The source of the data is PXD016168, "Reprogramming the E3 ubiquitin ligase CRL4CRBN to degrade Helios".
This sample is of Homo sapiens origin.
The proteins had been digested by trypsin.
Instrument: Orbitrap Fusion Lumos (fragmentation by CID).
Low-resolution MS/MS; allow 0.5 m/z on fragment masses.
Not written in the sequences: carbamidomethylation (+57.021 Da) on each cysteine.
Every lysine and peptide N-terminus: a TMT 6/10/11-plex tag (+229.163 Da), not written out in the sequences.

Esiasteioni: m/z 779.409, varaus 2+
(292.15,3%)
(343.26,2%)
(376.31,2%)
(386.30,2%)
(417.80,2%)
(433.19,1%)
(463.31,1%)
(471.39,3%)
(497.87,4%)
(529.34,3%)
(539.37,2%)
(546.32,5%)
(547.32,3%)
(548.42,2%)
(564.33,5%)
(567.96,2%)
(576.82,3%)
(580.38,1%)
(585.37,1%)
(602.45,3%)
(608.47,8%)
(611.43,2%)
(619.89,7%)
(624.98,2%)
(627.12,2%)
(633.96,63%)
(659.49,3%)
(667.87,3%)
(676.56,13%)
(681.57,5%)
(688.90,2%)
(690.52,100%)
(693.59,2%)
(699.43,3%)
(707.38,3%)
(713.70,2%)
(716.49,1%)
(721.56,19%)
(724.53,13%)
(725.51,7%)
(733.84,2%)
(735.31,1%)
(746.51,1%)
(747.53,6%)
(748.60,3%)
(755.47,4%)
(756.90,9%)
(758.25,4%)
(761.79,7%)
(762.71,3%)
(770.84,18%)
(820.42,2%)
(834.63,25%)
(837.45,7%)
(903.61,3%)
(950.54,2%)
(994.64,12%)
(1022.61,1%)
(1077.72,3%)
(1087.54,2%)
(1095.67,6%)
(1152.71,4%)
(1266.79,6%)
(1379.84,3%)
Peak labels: {"292.15": "y2", "463.31": "y4", "471.39": "b2", "546.32": "y5-H2O", "564.33": "y5", "608.47": "b3", "633.96": "b9++", "690.52": "b10++", "693.59": "a4", "707.38": "y6-NH3", "721.56": "b4", "724.53": "y6", "725.51": "y6 13C", "834.63": "b5", "837.45": "y7", "994.64": "b6", "1077.72": "b7-H2O", "1087.54": "y9", "1095.67": "b7", "1152.71": "b8", "1266.79": "b9", "1379.84": "b10"}
Proposed peptide: IQHILCTGNLC
Certainty: very high
PTMs: only the fixed ones
Explained intensity: 68%
Backbone bonds with an ion: 9 of 10
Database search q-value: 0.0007
Protein: Vacuolar protein sorting-associated protein 29 (VPS29, Q9UBQ0)
Protein positions: 31-41
Neutral mass: 1556.803 Da
Peptide ends: one end was not made by the enzyme
Residues whose order the peaks leave open: I1-Q2